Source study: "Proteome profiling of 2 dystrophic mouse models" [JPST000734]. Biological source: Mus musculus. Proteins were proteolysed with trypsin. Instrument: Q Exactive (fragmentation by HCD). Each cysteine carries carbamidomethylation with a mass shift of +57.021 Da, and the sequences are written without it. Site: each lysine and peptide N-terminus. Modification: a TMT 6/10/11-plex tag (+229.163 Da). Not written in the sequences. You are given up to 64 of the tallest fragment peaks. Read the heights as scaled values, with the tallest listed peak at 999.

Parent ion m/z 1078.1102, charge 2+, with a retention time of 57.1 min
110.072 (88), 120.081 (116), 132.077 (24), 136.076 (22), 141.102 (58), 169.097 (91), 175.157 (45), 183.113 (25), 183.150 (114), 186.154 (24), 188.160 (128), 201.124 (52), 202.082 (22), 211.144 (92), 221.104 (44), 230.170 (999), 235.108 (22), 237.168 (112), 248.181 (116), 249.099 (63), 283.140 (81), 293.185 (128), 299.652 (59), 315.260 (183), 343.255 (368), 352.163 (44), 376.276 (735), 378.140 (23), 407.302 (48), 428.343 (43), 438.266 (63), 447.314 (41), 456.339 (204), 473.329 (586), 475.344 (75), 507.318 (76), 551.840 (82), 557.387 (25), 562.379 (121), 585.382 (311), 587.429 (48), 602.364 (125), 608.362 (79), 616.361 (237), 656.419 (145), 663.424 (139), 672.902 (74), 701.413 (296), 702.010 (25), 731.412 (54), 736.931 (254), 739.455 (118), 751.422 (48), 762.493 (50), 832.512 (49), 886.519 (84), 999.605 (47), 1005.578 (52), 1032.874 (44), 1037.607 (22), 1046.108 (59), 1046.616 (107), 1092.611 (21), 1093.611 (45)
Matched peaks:
120.08  immonium F
230.17  tag ion
315.26  a1
343.26  b1
376.28  y1
428.34  a2
456.34  b2
475.34  y2
557.39  a3
562.38  y3
585.38  b3
656.42  b4
663.42  y4
739.46  b5-CH4SO
762.49  y5
886.52  b6-CH4SO
999.61  b7-CH4SO
1005.58  y7
1046.11  precursor-CH4SO++
1046.62  precursor-CH4SO++ isotope
1092.61  y8
ID: LLEAM[Oxidation]FLSNEVTSVK (confident, 99%)
PTMs: oxidation on M5; Chemical formula: C91[13C]8H165N19[15N]2O29S; Precursor error: +2.2 ppm; Intensity explained: 51%; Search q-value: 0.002; Measured neutral mass: 2154.206 Da; Residues the ladder does not order: M5-L7, N9-E10